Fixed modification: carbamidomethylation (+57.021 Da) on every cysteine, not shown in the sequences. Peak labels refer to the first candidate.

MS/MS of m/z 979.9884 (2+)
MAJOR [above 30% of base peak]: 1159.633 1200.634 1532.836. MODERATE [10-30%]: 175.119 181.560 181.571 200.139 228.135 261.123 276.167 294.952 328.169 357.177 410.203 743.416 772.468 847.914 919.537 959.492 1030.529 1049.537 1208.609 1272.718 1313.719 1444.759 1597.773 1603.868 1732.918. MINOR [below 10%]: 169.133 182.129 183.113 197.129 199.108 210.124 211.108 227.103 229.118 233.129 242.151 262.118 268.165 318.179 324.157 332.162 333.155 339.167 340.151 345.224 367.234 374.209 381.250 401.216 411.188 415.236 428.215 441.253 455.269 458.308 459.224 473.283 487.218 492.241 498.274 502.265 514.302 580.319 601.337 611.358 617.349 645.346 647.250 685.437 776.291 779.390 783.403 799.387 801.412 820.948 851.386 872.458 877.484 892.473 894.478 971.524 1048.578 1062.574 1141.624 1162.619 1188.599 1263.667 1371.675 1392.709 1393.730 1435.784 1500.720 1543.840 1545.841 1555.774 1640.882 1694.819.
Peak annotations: 175.12 -> y1+ +R, 473.28 -> y4+ +LQG, 601.34 -> y5+ +Q, 877.48 -> y7+ +IY, 1049.54 -> y9+ +GD, 1162.62 -> y10+ +L, 1263.67 -> y11+ +T, 1392.71 -> y12+ +E, 1555.77 -> y13+ +Y, 262.12 -> b2+ +NF, 333.16 -> b3+ +A, 455.27 -> y4-H2O+
Shortlist:
  NFAAYETLGDIYQLQGR: 0.90
PTMs: none; Precursor mass error: +4.5 ppm; Source protein: Transcription factor tau 131 kDa subunit (TFC4, P33339); Measured neutral mass: 1957.962 Da; Stretches of unproven order: N1-F2, G9-D10, I11-Y12, L14-G16

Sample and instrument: In terms of species, the sample is from Saccharomyces cerevisiae. Conditions of this sample: material: cells; medium: medium lacking leucine and uracil. The sample was digested using trypsin. Instrument: Orbitrap Eclipse (fragmentation by HCD).